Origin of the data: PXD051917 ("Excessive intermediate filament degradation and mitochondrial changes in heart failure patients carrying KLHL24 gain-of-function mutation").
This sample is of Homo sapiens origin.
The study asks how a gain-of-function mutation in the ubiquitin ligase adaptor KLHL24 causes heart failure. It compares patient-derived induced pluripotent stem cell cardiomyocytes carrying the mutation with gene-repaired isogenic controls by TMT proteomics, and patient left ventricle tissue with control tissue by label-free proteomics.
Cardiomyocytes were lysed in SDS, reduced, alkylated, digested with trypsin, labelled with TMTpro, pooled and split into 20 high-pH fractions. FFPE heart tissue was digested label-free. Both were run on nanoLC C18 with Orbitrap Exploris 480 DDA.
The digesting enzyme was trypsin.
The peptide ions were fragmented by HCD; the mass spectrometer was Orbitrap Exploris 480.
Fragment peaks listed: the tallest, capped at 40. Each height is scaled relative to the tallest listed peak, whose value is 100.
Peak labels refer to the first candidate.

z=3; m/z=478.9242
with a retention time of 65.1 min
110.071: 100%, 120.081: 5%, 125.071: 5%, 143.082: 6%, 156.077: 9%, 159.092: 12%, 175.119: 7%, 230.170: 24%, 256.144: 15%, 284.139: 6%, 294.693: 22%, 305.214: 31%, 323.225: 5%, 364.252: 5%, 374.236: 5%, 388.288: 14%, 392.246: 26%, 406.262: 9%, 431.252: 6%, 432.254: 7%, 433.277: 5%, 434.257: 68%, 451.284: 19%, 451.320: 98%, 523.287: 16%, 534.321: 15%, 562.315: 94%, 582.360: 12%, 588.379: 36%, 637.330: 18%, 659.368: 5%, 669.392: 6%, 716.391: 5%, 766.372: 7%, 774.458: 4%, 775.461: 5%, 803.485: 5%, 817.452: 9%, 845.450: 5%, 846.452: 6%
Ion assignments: 451.320 = y1 +K[+304.2071] | 582.360 = y2 +M | 669.392 = y3 +S | 392.246 = b1 +[+304.2071]-S | 523.287 = b2 +M | 637.330 = b3 +N | 766.372 = b4 +E | 364.252 = a1 | 305.214 = whole tag
Assignment: [+304.2071]-SMNESMK[+304.2071]
ID confidence: 0.99
Share of listed intensity explained: 29%; Protein: Plasminogen receptor (KT) (PLGRKT, Q9HBL7); Location: 8-14; Taxon: Homo sapiens; Neutral mass: 1433.751 Da